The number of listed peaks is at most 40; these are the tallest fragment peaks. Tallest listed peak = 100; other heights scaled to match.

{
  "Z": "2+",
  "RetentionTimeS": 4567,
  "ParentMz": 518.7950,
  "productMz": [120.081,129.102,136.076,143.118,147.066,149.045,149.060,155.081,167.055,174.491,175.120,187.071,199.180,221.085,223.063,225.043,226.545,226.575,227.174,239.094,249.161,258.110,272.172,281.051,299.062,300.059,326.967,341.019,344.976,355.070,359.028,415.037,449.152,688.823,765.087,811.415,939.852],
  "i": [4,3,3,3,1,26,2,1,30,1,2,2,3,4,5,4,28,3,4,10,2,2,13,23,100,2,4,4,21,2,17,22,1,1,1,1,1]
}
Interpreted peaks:
y1+	175.12
y2+	272.17
b2+	227.17
a2+	199.18
imm F	120.08
imm Y	136.08
Rank 1: ILYLFDPR, 0.90
Molecular formula: C51H77N11O12; Mass error: +0.1 ppm; Bond coverage: 3 of 7; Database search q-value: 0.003; From protein: Cytochrome P450 (FOMPIDRAFT_38782, S8EK59); Neutral mass: 1035.575 Da; Order not shown by the fragments: Y3-D6

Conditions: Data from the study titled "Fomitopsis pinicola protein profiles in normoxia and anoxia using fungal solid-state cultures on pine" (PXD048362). Organism of origin: Fomitopsis pinicola. Digestion was done with trypsin. Measured on Orbitrap Exploris 480.